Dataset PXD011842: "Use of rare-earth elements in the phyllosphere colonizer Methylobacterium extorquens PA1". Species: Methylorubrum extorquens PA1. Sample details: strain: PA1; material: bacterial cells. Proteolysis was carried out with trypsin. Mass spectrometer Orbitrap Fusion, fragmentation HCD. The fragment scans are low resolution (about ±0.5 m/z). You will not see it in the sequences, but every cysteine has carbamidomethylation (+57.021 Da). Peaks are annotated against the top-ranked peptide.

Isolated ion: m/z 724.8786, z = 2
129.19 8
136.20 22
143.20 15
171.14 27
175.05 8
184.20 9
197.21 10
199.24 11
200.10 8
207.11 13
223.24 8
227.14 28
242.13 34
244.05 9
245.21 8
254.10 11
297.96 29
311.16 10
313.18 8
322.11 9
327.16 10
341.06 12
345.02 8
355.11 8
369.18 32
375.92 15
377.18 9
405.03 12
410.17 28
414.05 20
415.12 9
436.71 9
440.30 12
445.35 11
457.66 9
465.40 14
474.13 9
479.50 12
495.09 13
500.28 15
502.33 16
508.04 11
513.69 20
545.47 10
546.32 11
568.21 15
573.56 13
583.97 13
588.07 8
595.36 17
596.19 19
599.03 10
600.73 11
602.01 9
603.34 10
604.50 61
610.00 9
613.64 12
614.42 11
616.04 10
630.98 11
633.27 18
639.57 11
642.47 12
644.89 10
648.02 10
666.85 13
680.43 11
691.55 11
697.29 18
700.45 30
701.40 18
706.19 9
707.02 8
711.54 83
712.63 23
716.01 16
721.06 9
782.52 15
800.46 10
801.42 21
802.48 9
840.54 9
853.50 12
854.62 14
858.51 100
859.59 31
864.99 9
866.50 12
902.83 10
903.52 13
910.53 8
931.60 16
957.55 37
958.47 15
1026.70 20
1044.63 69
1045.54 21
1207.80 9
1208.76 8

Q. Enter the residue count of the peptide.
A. The peptide is 14 residues long.

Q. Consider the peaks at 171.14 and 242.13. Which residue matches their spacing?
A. Here the gap is 70.99, a match for alanine (A) with its residue mass of 71.04.

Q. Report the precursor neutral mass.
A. 1447.743 Da. Working: subtract the proton mass 1.00728 from the m/z, then multiply by 2.

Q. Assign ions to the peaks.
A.
136.20	imm. Y
143.20	a2
171.14	b2
175.05	y1
242.13	b3
479.50	y9^2
500.28	y4
595.36	y5-H2O or y11-H2O^2
604.50	y11^2
700.45	y6
701.40	y6+i
716.01	prec-H2O^2
801.42	y7
802.48	y7+i
858.51	y8
859.59	y8+i
957.55	y9
958.47	y9+i
1044.63	y10
1045.54	y10+i

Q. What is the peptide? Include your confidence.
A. GLAYSVGTSLTSHR
Match probability: 0.99

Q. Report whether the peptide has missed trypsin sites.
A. No.

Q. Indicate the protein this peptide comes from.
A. Insulinase family protein (BK022_13045, A0A1S1P8R0), residues 297 to 310 (other genes whose proteins hold it: 1).